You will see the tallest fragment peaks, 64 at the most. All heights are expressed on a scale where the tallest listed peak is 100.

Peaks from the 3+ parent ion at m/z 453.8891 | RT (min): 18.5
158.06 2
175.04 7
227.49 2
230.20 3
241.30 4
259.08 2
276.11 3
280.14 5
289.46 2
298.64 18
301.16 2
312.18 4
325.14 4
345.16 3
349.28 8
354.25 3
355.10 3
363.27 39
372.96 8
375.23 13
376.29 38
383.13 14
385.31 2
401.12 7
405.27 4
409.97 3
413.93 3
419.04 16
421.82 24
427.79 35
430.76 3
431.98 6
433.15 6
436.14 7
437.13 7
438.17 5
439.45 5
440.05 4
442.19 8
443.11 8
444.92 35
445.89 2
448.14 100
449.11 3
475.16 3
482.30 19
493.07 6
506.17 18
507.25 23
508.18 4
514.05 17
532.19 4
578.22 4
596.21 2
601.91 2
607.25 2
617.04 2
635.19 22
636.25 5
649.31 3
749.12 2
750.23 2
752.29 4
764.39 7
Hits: {"(+229.16)-DHNEEMVTR": "firm"}
PTMs: a TMT 6/10/11-plex tag on the N-terminus | Matched intensity: 51% | Bond coverage: 8 of 8 | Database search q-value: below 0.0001 | Observed mass: 1358.645 Da
Annotated peaks: 175.04 y1, 276.11 y2, 375.23 y3, 506.17 y4, 635.19 y5, 764.39 y6, 383.13 y6(2+), 345.16 b1, 482.30 b2, 596.21 b3, 298.64 b3(2+), 363.27 b4(2+), 427.79 b5(2+), 419.04 b5-18(2+) or b5-17(2+), 448.14 precursor-18(3+), 636.25 y5 13C

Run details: The sample material stems from Mus musculus. The proteins underwent trypsin digestion. The method of fragmentation was CID. Fragment tolerance: 0.5 m/z.